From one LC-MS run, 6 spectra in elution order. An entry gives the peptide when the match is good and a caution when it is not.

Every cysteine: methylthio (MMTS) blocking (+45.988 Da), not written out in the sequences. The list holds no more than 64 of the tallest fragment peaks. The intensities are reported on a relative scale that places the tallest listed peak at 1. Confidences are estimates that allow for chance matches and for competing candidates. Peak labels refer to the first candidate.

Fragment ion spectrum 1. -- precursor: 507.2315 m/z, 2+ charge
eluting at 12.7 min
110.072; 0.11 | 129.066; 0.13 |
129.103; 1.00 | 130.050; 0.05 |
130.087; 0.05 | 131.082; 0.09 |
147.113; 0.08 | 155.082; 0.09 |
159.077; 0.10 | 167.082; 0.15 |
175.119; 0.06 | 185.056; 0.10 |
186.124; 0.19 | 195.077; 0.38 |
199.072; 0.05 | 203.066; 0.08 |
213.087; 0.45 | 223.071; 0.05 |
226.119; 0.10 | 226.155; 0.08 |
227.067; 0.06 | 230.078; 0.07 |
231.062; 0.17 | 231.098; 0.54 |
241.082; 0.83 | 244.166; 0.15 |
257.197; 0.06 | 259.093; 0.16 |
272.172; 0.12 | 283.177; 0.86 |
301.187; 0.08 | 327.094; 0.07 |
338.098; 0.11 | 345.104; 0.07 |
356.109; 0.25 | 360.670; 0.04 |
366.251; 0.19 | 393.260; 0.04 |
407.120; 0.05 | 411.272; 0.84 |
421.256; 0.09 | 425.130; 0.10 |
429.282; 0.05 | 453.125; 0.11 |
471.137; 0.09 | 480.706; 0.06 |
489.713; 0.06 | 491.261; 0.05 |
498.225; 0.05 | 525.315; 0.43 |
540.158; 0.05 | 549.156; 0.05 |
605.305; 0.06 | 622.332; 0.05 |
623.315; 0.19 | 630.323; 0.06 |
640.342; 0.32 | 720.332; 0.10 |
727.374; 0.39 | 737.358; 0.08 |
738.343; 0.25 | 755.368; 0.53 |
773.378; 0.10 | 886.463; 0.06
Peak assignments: y1-H2O (129.103), y1-NH3 (130.087), y1 (147.113), y2-H2O (186.124), a2 (231.098), b2-H2O (241.082), b2 (259.093), y3-H2O (283.177), y3 (301.187), int(DN(-17.03)N) (327.094), b3-H2O (356.109), y4-H2O (411.272), y4 (429.282), b4-H2O (453.125), b4 (471.137), prec-H2O++ (498.225), y6-NH3 (623.315), y6 (640.342), y7-H2O (737.358), y7-NH3 (738.343), y7 (755.368)
Proposed peptides:
#1 EEDN(-17.03)NKPGK, moderate
#2 EEDNN(-17.03)KPGK, very low
Localization is not certain.
Neutral mass: 1012.448 Da

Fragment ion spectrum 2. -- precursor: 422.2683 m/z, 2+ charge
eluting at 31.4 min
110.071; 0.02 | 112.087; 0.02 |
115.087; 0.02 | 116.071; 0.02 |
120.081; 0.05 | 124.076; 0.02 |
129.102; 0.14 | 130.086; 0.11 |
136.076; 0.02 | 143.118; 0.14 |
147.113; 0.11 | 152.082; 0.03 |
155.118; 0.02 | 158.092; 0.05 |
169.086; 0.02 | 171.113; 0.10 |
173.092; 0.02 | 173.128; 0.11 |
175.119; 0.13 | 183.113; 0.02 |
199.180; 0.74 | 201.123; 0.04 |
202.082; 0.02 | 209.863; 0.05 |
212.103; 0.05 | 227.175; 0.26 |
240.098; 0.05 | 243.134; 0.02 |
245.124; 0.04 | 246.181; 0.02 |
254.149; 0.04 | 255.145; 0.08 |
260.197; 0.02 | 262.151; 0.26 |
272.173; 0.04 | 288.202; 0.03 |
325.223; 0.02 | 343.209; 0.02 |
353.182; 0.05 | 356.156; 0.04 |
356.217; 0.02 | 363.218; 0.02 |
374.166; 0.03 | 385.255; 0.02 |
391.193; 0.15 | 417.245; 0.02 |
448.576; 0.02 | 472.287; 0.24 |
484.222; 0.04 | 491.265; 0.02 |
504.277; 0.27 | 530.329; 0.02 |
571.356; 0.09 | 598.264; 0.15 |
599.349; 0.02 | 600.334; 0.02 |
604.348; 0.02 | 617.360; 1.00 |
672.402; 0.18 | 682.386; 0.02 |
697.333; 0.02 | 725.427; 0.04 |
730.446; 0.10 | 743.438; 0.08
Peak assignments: nothing assigned
Proposed peptides: unassigned
Neutral mass: 842.522 Da

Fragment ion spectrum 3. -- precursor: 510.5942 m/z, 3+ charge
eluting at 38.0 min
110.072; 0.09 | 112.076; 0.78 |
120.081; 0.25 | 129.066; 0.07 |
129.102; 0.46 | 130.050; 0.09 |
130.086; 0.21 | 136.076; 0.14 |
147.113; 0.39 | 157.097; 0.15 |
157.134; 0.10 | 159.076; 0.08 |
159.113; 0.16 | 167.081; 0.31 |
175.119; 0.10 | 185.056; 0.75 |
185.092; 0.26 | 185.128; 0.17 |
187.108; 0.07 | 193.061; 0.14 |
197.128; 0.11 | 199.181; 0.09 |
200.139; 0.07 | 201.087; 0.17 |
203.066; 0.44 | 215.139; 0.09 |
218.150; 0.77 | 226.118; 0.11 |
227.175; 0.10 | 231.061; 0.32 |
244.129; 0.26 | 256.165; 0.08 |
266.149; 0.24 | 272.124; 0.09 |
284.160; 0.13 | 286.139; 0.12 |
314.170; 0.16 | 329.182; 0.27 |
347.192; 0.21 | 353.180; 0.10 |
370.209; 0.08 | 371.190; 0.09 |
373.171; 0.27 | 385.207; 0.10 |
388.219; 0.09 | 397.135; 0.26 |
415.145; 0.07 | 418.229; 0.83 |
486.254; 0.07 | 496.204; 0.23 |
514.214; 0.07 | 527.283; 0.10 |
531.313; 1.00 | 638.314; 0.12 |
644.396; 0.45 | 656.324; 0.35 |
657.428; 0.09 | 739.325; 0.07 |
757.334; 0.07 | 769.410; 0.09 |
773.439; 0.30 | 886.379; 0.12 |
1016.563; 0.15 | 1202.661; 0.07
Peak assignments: y1-H2O (129.102), y1-NH3 (130.086), y1 (147.113), int(PS-CO) (157.097), int(LA-CO) (157.134), int(SV-CO) (159.113), int(PS-H2O) (167.081), int(PS) (185.092), int(LA) (185.128), int(SV) (187.108), int(IL-CO) (199.181), y2-H2O (200.139), int(AE) (201.087), a2 (203.066), y2 (218.150), int(SK(+27.99)-H2O) (226.118), int(IL) (227.175), b2 (231.061), int(SK(+27.99)) (244.129), int(PSV-H2O) (266.149), int(AEA) (272.124), int(PSV) (284.160), int(K(+27.99)E) (286.139), int(LAE) (314.170), y3-H2O (329.182), y3 (347.192), int(PSVS) (371.190), int(SK(+27.99)E) (373.171), int(LAEA) (385.207), b4-H2O (397.135), b4 (415.145), y4 (418.229), int(SK(+27.99)EI) (486.254), b5-H2O (496.204), b5 (514.214), int(PSVSK(+27.99)) (527.283), y5 (531.313), y6 (644.396), int(PSVSK(+27.99)E) (656.324), b7-H2O (739.325), b7 (757.334), y7 (773.439), b8 (886.379), y9 (1016.563), y11 (1202.661)
Proposed peptides:
#1 DDPSVSK(+27.99)EILAEAK, high
Source protein: Immunoglobulin G-binding protein A (spa, P38507); Neutral mass: 1528.761 Da

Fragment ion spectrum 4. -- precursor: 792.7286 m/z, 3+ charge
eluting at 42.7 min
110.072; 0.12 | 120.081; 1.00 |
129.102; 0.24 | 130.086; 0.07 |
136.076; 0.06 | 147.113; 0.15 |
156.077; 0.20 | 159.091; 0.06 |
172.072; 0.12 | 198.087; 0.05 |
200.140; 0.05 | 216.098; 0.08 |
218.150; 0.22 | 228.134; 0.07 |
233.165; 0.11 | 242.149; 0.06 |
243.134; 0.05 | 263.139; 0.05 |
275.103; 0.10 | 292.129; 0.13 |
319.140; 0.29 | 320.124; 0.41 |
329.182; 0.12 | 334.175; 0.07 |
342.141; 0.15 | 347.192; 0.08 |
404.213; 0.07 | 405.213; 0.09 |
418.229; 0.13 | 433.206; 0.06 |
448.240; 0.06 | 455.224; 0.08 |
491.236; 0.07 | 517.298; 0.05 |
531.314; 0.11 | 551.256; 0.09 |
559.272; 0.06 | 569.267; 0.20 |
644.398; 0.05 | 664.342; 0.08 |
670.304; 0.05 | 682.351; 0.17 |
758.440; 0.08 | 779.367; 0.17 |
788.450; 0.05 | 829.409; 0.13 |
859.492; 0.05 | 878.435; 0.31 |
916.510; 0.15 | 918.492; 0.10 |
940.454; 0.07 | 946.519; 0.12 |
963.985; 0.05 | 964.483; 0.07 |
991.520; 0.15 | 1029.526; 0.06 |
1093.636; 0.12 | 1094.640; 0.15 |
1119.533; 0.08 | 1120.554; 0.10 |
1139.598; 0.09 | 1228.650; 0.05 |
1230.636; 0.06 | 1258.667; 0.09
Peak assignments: F immonium (120.081), y1-H2O (129.102), y1-NH3 (130.086), y1 (147.113), b2 (172.072), y2-H2O (200.140), y2 (218.150), b3 (319.140), y3-H2O (329.182), y3 (347.192), y4 (404.213), y5 (517.298), y9 (918.492), y19++ (1029.526), y12 (1230.636)
Proposed peptides:
#1 NGFIQSLK(+27.99)DDPSQSTNVLGEAK, very low
#2 NGFIQS(+27.99)LKDDPSQSTNVLGEAK, very low
Localization is not certain.
Neutral mass: 2375.164 Da

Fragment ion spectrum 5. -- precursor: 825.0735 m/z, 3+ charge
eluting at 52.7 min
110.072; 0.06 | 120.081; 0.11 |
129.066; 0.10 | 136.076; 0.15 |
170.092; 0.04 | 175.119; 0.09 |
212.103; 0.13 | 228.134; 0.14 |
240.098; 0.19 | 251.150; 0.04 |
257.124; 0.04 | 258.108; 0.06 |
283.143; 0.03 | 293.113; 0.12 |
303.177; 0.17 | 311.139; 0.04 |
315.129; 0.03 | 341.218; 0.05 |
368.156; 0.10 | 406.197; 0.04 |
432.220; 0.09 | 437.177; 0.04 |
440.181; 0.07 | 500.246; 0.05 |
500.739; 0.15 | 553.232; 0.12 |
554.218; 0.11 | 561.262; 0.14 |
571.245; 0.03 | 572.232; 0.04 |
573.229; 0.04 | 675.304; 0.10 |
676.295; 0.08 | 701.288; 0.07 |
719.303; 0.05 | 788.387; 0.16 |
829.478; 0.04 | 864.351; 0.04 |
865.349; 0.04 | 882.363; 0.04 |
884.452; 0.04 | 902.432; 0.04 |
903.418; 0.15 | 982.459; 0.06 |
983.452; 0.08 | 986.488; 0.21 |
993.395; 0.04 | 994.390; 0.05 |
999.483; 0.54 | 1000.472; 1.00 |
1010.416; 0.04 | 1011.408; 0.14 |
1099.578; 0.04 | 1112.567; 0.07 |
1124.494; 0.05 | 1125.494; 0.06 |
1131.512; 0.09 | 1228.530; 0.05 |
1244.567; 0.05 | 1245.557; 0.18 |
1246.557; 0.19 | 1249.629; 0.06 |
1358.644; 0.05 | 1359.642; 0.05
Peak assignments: H immonium (110.072), F immonium (120.081), Y immonium (136.076), y1 (175.119), b2-H2O (240.098), b2 (258.108), y2 (303.177), int(QN(+0.98)A) (315.129), b3-H2O (368.156), int(YEI) (406.197), y3 (432.220), int(FYE) (440.181), b5-H2O (554.218), y4 (561.262), b5 (572.232), b6-H2O (701.288), b6 (719.303), b7-H2O (864.351), b7-H2O isotope (865.349), b7 (882.363), y8 (986.488), b8-H2O (993.395), b8-H2O isotope (994.390), b8 (1011.408), y9 (1099.578), b9 (1124.494), b9 isotope (1125.494)
Proposed peptides:
#1 EQQN(+0.98)AFYEILHLPNLTEEQR, high
Source protein: Immunoglobulin G-binding protein A (spa, P38507); Neutral mass: 2472.199 Da

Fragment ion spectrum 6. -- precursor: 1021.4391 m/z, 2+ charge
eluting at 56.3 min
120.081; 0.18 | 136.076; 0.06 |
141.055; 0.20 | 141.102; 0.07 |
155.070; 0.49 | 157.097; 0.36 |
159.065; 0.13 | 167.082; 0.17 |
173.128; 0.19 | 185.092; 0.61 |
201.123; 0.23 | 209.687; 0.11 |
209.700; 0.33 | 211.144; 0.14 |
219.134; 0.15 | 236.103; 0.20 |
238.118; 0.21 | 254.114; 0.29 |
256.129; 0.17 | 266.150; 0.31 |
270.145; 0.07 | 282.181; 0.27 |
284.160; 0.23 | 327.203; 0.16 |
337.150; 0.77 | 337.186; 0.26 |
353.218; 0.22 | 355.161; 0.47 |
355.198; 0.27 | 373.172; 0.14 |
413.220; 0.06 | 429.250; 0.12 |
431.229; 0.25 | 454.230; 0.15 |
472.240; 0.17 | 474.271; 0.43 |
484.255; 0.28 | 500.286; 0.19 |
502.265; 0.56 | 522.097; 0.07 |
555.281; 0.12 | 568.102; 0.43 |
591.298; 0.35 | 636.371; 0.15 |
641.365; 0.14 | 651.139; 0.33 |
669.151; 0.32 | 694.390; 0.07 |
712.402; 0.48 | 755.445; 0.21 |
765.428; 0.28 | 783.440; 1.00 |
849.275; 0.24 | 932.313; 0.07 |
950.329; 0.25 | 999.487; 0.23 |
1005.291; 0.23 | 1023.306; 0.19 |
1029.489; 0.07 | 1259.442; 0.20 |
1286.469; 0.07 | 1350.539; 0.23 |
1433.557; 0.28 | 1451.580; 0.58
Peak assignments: F immonium (120.081), a2 (141.102), y2-H2O (201.123), y2 (219.134), b3-H2O (238.118), b3 (256.129), int(PSV-H2O) (266.150), int(PLA) (282.181), int(PSV) (284.160), a4 (327.203), b4-H2O (337.186), b4 (355.198), int(TPSS) (373.172), int(FPLA) (429.250), int(PSVF) (431.229), int(PSSTV) (472.240), a5 (474.271), b5-H2O (484.255), b5 (502.265), int(PCCGD) (568.102), y6 (591.298), int(PSVFPL) (641.365), int(PCCGDT) (669.151), b7-H2O (694.390), b7 (712.402), a8 (755.445), b8-H2O (765.428), b8 (783.440), b10 (1029.489), y12 (1259.442), b13 (1350.539), b14 (1451.580)
Proposed peptides:
#1 APSVFPLAPCCGDTPSSTVT, high
Neutral mass: 2040.864 Da

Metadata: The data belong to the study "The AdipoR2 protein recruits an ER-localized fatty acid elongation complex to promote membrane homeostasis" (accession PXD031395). The study covers Caenorhabditis elegans and Homo sapiens. Protein cleavage by trypsin. Peptide fragmentation: HCD.